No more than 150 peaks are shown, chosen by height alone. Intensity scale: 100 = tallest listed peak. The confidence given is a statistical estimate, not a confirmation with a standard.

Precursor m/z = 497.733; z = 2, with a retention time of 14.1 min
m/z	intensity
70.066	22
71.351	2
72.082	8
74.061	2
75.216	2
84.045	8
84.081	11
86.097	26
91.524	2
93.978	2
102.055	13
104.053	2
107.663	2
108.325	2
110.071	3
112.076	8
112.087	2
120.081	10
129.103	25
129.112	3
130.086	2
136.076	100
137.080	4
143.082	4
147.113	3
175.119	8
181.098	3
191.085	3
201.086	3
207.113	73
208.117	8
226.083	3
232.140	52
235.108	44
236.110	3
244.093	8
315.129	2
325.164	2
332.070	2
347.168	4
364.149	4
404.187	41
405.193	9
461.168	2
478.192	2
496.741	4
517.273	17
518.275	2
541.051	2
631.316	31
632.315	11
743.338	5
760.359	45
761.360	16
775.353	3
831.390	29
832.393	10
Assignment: YAENIGDGR, probability 0.99
PTMs: none | Molecular formula: C41H63N13O16 | Calculated monoisotopic mass: 993.4516 Da | Matched intensity: 82% | Bonds covered: 8 of 8 | Measured neutral mass: 993.451 Da | Order not fixed by the main ion series: none
Ion assignments:
immonium E-H2O: 84.045
immonium L/I: 86.097
immonium E: 102.055
immonium R-NH3: 112.087
immonium R: 129.112
immonium Y: 136.076
immonium Y isotope: 137.080
y1: 175.119
internal-AE: 201.086
a2: 207.113
a2 isotope: 208.117
internal-EN-H2O: 226.083
y2: 232.140
b2: 235.108
b2 isotope: 236.110
internal-EN: 244.093
internal-AEN: 315.129
y3: 347.168
b3: 364.149
y4: 404.187
y4 isotope: 405.193
b4-NH3: 461.168
b4: 478.192
y5: 517.273
y5 isotope: 518.275
y6: 631.316
y6 isotope: 632.315
y7-NH3: 743.338
y7: 760.359
y7 isotope: 761.360
y8: 831.390
y8 isotope: 832.393

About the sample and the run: Taxonomy: Homo sapiens. Precursor fragmentation: HCD.